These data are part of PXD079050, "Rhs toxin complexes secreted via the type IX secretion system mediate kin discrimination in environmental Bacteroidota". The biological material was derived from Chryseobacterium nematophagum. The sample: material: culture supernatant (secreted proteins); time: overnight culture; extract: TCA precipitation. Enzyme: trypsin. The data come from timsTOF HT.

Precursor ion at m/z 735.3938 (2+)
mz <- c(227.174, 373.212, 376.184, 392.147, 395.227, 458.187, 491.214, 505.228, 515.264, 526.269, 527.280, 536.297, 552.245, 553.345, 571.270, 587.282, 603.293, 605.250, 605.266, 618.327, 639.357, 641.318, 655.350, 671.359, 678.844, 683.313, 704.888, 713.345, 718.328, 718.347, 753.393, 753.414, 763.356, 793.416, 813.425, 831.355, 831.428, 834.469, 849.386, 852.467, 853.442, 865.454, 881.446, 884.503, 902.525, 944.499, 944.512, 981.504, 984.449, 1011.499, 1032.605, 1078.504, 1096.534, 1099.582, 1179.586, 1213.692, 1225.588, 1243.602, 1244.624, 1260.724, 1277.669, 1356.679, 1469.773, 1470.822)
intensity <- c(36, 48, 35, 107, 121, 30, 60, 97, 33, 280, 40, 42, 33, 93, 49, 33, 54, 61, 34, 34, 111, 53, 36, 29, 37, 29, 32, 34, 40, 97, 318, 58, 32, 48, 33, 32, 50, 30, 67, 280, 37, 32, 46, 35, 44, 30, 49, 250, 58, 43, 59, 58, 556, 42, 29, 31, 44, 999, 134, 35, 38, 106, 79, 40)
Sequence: ILFDEVNIMFTK
Est. probability: 99%
Modified residues: none; Molecular formula: C69H108N14O19S; Error: +6.4 ppm; Measured neutral mass: 1468.773 Da
Fragment annotation: b2 = 227.174, int(LFD) = 376.184, int(FDE) = 392.147, y3 = 395.227, int(DEVN) = 458.187, int(FDEV) = 491.214, int(LFDE) = 505.228, y4 = 526.269, y5 = 639.357, y11^2 = 678.844, y6 = 753.393, b7-H2O = 813.425, b7 = 831.428, y7-H2O = 834.469, y7 = 852.467, b8 = 944.512, y8 = 981.504, y9-H2O = 1078.504, y9 = 1096.534, y10-H2O = 1225.588, y10 = 1243.602, y11 = 1356.679, precursor = 1469.773